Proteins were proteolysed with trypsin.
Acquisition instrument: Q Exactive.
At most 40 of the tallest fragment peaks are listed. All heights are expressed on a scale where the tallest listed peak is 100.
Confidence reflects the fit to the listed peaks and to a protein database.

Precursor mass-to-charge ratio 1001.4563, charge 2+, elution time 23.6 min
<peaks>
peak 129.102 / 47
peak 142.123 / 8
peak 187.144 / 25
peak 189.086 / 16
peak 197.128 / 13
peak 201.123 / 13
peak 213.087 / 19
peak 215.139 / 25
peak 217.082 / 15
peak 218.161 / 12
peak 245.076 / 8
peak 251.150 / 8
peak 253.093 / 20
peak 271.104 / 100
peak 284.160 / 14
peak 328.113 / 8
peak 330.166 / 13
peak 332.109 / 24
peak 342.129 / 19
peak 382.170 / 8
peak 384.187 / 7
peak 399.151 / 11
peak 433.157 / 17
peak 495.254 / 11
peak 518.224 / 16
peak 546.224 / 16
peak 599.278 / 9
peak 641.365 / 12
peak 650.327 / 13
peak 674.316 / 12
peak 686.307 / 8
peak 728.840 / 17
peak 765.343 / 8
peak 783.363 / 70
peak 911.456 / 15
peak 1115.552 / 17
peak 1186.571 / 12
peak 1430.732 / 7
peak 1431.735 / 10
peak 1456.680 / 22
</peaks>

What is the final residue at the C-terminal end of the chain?
Aspartate, symbol D.

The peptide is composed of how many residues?
19 amino acid residues.

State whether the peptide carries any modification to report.
Negative.

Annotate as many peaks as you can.
271.104: y2 +HD, 384.187: y3 +I, 599.278: y6 +GGT, 686.307: y7 +S, 783.363: y8 +P, 911.456: y9 +K, 1115.552: y11 +GF, 1456.680: y14 +PDE, 728.840: y14^2, 215.139: b2 +IT, 253.093: y2-H2O, 765.343: y8-H2O, 197.128: b2-H2O, 284.160: b3-H2O, 187.144: a2, 189.086: internal TS, 213.087: internal DP, 217.082: internal SE, 245.076: internal ED, 251.150: internal IH, 328.113: internal DPD, 332.109: internal SED, 342.129: internal EDP, 399.151: internal PDEG, 433.157: internal TSED, 674.316: internal PDEGFK

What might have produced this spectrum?
ITSEDPDEGFKPSGGTIHD
Probability correct: 99%

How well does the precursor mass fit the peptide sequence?
The error is +0.9 ppm, given a calculated m/z of 1001.4554.

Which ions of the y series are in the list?
y2, y3, y6, y7, y8, y9, y11 and y14.

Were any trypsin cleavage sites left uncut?
No.